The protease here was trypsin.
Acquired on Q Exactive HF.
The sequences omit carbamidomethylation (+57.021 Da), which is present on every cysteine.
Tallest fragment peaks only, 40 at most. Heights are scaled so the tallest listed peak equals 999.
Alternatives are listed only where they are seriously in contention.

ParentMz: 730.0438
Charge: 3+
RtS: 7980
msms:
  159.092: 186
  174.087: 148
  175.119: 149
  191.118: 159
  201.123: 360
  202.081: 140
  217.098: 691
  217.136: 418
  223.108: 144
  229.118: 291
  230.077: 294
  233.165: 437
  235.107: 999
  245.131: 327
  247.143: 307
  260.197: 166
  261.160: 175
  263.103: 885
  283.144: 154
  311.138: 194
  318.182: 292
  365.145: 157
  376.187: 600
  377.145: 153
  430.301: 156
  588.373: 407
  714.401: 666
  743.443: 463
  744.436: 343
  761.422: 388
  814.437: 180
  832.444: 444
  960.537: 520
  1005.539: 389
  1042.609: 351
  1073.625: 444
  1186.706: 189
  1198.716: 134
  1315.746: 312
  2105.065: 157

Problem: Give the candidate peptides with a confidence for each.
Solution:
#1 FDNSYFVELLKEDSAGLLK - confident

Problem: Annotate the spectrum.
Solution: 235.107 [a2] | 263.103 [b2] | 376.187 [int FVE] | 960.537 [y9] | 832.444 [y8] | 1073.625 [y10] | 588.373 [y6] | 1315.746 [y12] | 1186.706 [y11] | 814.437 [y8-H2O] | 260.197 [y2] | 365.145 [int NSY] | 430.301 [y4] | 377.145 [b3]

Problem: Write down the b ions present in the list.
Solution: b2 and b3.